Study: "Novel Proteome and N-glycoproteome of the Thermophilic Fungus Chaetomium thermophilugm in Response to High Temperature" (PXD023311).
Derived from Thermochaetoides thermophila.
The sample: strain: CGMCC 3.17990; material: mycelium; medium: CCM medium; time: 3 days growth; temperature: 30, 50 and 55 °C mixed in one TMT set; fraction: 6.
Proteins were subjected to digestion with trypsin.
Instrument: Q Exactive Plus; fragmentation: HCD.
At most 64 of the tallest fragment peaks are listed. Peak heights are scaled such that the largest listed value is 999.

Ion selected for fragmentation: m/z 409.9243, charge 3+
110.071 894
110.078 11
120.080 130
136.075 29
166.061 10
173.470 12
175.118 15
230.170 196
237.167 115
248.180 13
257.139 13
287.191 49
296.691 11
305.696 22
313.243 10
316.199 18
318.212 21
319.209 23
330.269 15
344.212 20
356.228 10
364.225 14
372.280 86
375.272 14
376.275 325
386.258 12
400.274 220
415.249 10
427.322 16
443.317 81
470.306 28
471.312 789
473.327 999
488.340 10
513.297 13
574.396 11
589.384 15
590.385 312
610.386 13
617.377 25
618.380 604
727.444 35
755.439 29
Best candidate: [+229.1629]-GIAFHPK[+229.1629] (confident)
PTMs: a TMT 6/10/11-plex tag on the N-terminus and a TMT 6/10/11-plex tag on K7; Precursor mass error: -2.5 ppm; Explained intensity: 92%; Cleavages seen: 6 of 6; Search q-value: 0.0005; Source protein: Coatomer subunit alpha (CTHT_0049000, G0SB59); Neutral mass: 1226.751 Da
Fragment assignments: 473.327 y2+ | 110.071 H immonium | 471.312 b3+ | 618.380 b4+ | 376.275 y1+ | 590.385 a4+ | 400.274 b2+ | 230.170 tag ion | 120.080 F immonium | 237.167 y2++ | 372.280 a2+ | 443.317 a3+ | 287.191 b1+ | 727.444 a5+ | 755.439 b5+ | 305.696 y3++ | 610.386 y3+